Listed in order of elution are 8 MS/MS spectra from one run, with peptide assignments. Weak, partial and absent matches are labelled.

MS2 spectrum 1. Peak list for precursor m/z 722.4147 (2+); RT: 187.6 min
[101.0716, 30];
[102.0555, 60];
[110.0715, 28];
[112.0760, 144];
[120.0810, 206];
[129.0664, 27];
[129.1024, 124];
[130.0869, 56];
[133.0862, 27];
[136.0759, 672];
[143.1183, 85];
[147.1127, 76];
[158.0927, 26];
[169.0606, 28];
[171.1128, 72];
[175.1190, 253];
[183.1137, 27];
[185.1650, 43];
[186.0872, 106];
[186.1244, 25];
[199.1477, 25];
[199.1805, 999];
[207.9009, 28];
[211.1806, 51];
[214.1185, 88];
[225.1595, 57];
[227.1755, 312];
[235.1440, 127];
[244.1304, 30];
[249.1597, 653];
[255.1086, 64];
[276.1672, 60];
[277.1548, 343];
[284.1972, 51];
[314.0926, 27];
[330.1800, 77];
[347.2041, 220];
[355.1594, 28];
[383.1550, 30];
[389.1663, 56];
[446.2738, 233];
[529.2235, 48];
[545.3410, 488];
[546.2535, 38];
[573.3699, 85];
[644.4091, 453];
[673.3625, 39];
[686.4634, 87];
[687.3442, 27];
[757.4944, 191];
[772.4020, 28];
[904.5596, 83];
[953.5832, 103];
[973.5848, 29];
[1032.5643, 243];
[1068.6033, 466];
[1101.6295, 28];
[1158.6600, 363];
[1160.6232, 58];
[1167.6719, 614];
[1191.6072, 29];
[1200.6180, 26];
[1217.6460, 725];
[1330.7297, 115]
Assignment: IYVDD[Dehydrated]GLISLVVR
Certainty: likely, 70%
Next best: IYVD[Dehydrated]DGLISLVVR (unlikely, 15%); something unlisted (unlikely, 15%)
Too few site-determining ions to place the modification firmly.
Organism: Taeniopygia guttata
Peaks accounted for under the best match: 136.0759 (imm Y) | 249.1597 (a(2)) | 1167.6719 (y(11)) | 1068.6033 (y(10)) | 277.1548 (b(2)) | 175.1190 (y(1)) | 1330.7297 (y(12)) | 953.5832 (y(9)) | 686.4634 (y(6)) | 573.3699 (y(5)) | 284.1972 (int. GLI) | 383.1550 (int. DD[Dehydrated]GL) | 158.0927 (y(1)-NH3)

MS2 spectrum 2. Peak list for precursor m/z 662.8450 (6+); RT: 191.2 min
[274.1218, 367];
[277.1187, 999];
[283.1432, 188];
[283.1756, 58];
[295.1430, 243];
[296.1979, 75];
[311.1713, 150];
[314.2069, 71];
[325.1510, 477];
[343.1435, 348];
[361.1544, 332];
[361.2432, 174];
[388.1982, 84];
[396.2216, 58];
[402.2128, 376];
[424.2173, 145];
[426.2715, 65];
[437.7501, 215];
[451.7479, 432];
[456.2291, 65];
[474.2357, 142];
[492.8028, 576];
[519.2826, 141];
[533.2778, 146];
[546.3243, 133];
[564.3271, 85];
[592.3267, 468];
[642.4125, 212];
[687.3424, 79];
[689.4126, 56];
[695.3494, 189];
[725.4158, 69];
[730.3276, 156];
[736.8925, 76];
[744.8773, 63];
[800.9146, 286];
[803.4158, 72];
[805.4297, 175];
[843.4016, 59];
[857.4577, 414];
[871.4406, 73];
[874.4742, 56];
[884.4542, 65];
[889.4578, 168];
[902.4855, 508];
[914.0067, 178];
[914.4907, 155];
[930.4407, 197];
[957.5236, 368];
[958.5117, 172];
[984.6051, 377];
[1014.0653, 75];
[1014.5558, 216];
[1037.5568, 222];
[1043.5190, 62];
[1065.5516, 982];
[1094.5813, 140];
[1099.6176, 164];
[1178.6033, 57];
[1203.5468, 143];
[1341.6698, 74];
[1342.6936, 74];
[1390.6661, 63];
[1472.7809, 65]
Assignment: FEPPLFHPNVYPSGTVC[Carbamidomethyl]LSILEEDKDWRPAITIK picked at isotope +3
Certainty: probable, 90%
Chemical formula: C184H278N44O52S | Calculated mass: 3968.0182 Da | Organism: Taeniopygia guttata | Order not fixed by the main ion series: F1-E2, P3-V10, P12-C17, E22-K25, W27-R28, P29-I31, T32-K34
Peaks accounted for: 277.1187 (b(2)) | 492.8028 (y(8)(2+)) | 592.3267 (int. PPLFH) | 857.4577 (y(14)(2+)) | 984.6051 (y(8)) | 957.5236 (y(16)(2+)) | 343.1435 (int. TVC[Carbamidomethyl]-H2O) | 361.1544 (int. TVC[Carbamidomethyl]) | 800.9146 (y(13)(2+)) | 642.4125 (y(6)) | 914.0067 (y(15)(2+)) | 361.2432 (y(3)) | 1099.6176 (y(9)) | 311.1713 (int. PNV) | 474.2357 (b(8)-H2O(2+)) | 296.1979 (int. LSI-H2O) | 1014.0653 (y(17)(2+)) | 1341.6698 (b(11)) | 314.2069 (int. LSI) | 1178.6033 (b(10))

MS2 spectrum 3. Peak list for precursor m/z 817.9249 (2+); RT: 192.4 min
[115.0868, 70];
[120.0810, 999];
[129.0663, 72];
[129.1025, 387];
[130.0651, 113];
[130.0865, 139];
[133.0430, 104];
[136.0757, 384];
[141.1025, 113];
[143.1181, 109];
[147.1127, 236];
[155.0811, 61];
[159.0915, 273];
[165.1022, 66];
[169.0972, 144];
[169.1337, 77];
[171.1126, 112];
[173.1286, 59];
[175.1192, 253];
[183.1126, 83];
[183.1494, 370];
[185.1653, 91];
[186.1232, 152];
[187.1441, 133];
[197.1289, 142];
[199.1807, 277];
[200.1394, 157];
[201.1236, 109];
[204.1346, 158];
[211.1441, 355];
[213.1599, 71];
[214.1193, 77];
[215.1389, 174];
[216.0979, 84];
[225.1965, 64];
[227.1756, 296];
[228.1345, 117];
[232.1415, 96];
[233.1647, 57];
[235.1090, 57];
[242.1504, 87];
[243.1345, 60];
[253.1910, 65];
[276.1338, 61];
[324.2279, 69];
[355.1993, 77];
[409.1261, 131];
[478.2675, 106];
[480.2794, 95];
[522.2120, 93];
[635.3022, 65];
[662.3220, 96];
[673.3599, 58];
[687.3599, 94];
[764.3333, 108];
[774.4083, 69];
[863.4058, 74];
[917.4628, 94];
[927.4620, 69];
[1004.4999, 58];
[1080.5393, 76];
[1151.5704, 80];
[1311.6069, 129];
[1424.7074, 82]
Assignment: PIIC[Carbamidomethyl]ATQMLESMIK
Certainty: probable, 85%
Next best: something unlisted (unlikely, 15%)
Chemical formula: C70H123N17O21S3 | Calculated mass: 1633.8242 Da | Organism: Taeniopygia guttata | Order not fixed by the main ion series: P1-I2, T6-E10, S11-I13
Peaks accounted for: 129.1025 (y(1)-H2O) | 183.1494 (a(2)) | 211.1441 (b(2)) | 147.1127 (y(1)) | 130.0865 (y(1)-NH3) | 1311.6069 (y(11)) | 478.2675 (y(4)) | 133.0430 (imm C(cam)) | 1424.7074 (y(12)) | 1151.5704 (y(10)) | 1080.5393 (y(9)) | 324.2279 (b(3))

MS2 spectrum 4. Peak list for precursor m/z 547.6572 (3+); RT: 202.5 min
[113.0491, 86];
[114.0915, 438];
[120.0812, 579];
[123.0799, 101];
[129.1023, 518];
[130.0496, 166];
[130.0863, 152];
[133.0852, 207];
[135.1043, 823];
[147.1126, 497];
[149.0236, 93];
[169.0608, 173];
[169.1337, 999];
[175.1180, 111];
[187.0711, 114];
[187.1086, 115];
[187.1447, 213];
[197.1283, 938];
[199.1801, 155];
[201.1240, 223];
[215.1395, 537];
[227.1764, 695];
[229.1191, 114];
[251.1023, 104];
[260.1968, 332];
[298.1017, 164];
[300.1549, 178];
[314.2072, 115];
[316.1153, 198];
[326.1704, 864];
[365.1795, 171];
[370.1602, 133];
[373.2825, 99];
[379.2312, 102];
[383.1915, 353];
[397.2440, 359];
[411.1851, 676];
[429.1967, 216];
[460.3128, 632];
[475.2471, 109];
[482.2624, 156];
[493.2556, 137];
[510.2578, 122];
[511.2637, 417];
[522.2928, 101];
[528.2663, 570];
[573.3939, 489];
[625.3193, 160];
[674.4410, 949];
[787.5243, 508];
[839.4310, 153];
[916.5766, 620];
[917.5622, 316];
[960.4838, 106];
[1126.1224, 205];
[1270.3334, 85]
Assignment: EGEIVPVEITISLLK picked at isotope +1
Certainty: confident, 99%
Chemical formula: C75H130N16O24 | Calculated mass: 1638.9444 Da | Organism: Taeniopygia guttata | Order not fixed by the main ion series: E1-G2
Peaks accounted for: 674.4410 (y(6)) | 326.1704 (int. PVE) | 411.1851 (b(4)-H2O) | 460.3128 (y(4)) | 916.5766 (y(8)) | 528.2663 (b(5)) | 129.1023 (y(1)-H2O) | 787.5243 (y(7)) | 147.1126 (y(1)) | 573.3939 (y(5)) | 511.2637 (b(5)-H2O 13C) | 260.1968 (y(2)) | 429.1967 (b(4)) | 187.1447 (y(3)(2+)) | 316.1153 (b(3)) | 300.1549 (int. GEI) | 169.0608 (b(2)-H2O) | 298.1017 (b(3)-H2O) | 625.3193 (b(6)) | 130.0863 (y(1)-NH3) | 510.2578 (b(5)-H2O) | 314.2072 (int. ISL) | 187.0711 (b(2)) | 373.2825 (y(3))

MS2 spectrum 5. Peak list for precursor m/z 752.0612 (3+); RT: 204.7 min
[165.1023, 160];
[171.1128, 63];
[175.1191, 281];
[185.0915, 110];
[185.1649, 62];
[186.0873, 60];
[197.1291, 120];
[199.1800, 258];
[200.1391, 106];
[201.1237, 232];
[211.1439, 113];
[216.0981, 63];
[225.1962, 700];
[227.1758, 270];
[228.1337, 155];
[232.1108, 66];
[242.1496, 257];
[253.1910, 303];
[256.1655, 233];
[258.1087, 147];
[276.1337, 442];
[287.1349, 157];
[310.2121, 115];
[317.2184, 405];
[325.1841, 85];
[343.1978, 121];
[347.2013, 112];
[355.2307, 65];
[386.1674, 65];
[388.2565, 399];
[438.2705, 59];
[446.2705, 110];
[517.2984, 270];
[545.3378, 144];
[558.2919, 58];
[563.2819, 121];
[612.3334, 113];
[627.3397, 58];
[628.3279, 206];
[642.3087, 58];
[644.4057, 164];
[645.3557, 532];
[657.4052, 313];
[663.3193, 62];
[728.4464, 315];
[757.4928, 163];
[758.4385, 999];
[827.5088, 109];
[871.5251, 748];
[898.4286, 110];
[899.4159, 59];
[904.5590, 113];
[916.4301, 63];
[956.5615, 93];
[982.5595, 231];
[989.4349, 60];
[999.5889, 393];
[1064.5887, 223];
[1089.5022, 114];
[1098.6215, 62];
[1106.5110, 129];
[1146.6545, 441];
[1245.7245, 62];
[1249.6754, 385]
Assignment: AAISNTTTSC[Carbamidomethyl]VFQLLQEAGIK picked at isotope +2
Certainty: confident, 99%
Chemical formula: C97H162N26O33S | Calculated mass: 2251.1518 Da | Organism: Taeniopygia guttata | Order not fixed by the main ion series: A1-I3, N5-T6, T7-C10, G19-K21
Peaks accounted for: 758.4385 (y(7)) | 871.5251 (y(8)) | 645.3557 (y(6)) | 276.1337 (int. FQ) | 1146.6545 (y(10)) | 317.2184 (y(3)) | 388.2565 (y(4)) | 999.5889 (y(9)) | 227.1758 (int. LL) | 517.2984 (y(5)) | 199.1800 (int. LL-CO) | 242.1496 (int. QL) | 256.1655 (b(3)) | 201.1237 (int. IS) | 982.5595 (y(9)-NH3) | 628.3279 (y(6)-NH3) | 258.1087 (int. QE) | 1106.5110 (b(11)) | 343.1978 (b(4)) | 1089.5022 (b(11)-NH3) | 325.1841 (b(4)-H2O) | 386.1674 (int. QEAG) | 216.0981 (int. NT) | 171.1128 (int. GI) | 1245.7245 (y(11)) | 989.4349 (b(10)-H2O) | 558.2919 (b(6)) | 627.3397 (y(6)-H2O) | 642.3087 (b(7)-NH3)

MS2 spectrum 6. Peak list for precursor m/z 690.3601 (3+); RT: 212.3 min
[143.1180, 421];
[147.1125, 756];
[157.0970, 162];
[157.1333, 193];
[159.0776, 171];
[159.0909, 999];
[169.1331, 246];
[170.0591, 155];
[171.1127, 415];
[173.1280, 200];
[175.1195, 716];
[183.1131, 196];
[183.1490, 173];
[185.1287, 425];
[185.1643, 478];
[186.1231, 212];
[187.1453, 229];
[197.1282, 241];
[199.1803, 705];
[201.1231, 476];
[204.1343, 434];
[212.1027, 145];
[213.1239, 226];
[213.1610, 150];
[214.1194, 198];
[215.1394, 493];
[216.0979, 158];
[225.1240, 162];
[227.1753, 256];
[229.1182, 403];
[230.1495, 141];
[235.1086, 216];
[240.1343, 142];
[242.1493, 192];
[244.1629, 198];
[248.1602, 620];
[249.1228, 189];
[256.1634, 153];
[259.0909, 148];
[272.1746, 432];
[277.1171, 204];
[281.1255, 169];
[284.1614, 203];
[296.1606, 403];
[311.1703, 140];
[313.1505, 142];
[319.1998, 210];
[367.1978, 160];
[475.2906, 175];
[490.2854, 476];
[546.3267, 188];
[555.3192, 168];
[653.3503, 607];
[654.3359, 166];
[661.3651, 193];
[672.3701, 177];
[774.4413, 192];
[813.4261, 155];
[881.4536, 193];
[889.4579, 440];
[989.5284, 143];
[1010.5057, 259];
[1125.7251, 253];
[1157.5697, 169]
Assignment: WLLAAAGVEFEEVYLETK picked at isotope +1
Certainty: probable, 90%
Chemical formula: C98H146N20O29 | Calculated mass: 2067.0565 Da | Organism: Taeniopygia guttata | Order not fixed by the main ion series: W1-E9, E12-V13, L15-E16
Peaks accounted for: 159.0909 (imm W) | 147.1125 (y(1)) | 248.1602 (y(2)) | 653.3503 (y(5)) | 490.2854 (y(4)) | 272.1746 (a(2)) | 1010.5057 (y(8)) | 214.1194 (int. AAA) | 881.4536 (y(7)) | 1157.5697 (y(9)) | 256.1634 (int. LAA) | 230.1495 (y(2)-H2O)

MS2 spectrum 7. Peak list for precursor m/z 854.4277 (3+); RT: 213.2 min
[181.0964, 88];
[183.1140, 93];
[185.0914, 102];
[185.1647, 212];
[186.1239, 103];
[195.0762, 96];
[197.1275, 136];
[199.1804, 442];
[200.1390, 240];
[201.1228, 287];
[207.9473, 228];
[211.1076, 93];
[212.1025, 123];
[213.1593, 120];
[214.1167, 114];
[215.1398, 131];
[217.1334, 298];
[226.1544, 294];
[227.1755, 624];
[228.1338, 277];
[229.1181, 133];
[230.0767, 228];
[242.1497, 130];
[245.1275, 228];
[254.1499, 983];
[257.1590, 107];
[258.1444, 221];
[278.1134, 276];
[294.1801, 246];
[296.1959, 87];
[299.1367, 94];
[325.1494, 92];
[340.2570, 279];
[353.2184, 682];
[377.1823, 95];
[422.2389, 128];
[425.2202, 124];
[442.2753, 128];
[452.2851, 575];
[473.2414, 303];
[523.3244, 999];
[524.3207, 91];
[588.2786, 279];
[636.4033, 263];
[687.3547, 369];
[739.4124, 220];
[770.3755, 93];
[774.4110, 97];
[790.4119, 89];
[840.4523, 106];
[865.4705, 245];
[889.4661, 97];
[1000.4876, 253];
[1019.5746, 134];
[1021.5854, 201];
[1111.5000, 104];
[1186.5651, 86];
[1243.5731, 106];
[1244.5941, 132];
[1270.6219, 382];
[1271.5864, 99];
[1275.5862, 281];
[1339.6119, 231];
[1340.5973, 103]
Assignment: [Delta:H(2)C(2)]-VQVVAINDPFIDLNYM[Oxidation]VYMFK
Certainty: probable, 90%
Calculated mass: 2560.2746 Da | Order not fixed by the main ion series: V1-Q2, N7-D8, P9-I11, D12-L13, N14-M16, F20-K21
Peaks accounted for: 523.3244 (b(5)) | 254.1499 (b(2)) | 353.2184 (b(3)) | 452.2851 (b(4)) | 687.3547 (y(5)) | 473.2414 (int. DPFI) | 226.1544 (a(2)) | 588.2786 (y(4)) | 636.4033 (b(6)) | 294.1801 (y(2)) | 865.4705 (b(8)) | 1339.6119 (y(10)) | 425.2202 (y(3)) | 1111.5000 (y(8))

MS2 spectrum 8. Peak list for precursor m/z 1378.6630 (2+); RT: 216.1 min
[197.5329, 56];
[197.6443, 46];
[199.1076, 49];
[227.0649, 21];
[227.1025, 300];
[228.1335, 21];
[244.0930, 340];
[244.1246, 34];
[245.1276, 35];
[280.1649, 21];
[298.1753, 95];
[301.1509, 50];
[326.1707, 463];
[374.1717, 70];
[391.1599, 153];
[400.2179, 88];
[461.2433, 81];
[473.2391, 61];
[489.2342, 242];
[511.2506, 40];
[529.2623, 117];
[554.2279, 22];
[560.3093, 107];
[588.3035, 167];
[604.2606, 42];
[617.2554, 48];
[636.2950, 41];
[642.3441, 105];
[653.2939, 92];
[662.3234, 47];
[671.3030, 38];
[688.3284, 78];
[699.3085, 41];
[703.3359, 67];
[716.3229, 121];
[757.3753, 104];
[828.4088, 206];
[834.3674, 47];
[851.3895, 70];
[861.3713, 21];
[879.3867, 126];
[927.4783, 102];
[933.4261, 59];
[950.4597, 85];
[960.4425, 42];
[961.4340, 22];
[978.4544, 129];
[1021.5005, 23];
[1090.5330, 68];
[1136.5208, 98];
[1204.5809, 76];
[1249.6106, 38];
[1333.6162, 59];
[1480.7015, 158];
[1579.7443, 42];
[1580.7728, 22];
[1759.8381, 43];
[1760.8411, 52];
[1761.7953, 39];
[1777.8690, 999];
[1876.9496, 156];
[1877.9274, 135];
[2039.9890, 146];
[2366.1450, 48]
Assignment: DEFPEVYVPTVFENYVADIEVD[Dehydrated]GK
Certainty: probable, 85%
Next best: something unlisted (unlikely, 15%)
Chemical formula: C128H182N26O42 | Calculated mass: 2755.2905 Da | Organism: Taeniopygia guttata | Order not fixed by the main ion series: D1-V6, P9-T10, D22-K24
Peaks accounted for: 1777.8690 (y(16)) | 326.1707 (int. PEV) | 244.0930 (int. EN) | 227.1025 (int. PE) | 489.2342 (int. PEVY) | 828.4088 (y(8)) | 588.3035 (int. PEVYV) | 1480.7015 (y(13)) | 1876.9496 (y(17)) | 391.1599 (int. FEN) | 2039.9890 (y(18)) | 529.2623 (y(5)) | 642.3441 (y(6)) | 757.3753 (y(7)) | 927.4783 (y(9)) | 298.1753 (int. VPT) | 400.2179 (y(4)) | 688.3284 (int. PTVFEN) | 1204.5809 (y(11)) | 374.1717 (int. EFP) | 1090.5330 (y(10)) | 473.2391 (int. FPEV) | 1333.6162 (y(12)) | 1760.8411 (y(16)-NH3) | 301.1509 (y(3)) | 199.1076 (int. PT) | 1759.8381 (y(16)-H2O) | 1579.7443 (y(14)) | 699.3085 (b(6)-H2O) | 511.2506 (y(5)-H2O) | 245.1276 (int. FP) | 961.4340 (b(8)-H2O) | 554.2279 (int. FENY) | 280.1649 (int. VPT-H2O) | 227.0649 (b(2)-H2O)

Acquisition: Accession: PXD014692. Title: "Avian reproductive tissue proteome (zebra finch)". This sample is of Taeniopygia guttata origin. The study characterises the germline-restricted chromosome (GRC) of the zebra finch and tests whether GRC-linked gene paralogs are translated. Testes from seven males and ovaries from two females were analysed by gel-fractionated shotgun proteomics, searching for peptides specific to GRC-linked versus autosomal paralogs. Gonads dounced in RIPA buffer, 150 µg protein run on NuPAGE gel, 4 molecular-weight fractions per sample, in-gel trypsin digestion, StageTip desalting; EASY-nLC 1200 C18 215-min gradient, Q Exactive HF Top20 DDA, MaxQuant LFQ. Conditions of this sample: run type: fraction series; extract: RIPA buffer protein extract, SDS-PAGE in-gel tryptic digest. enzyme=trypsin. Fragmented by HCD.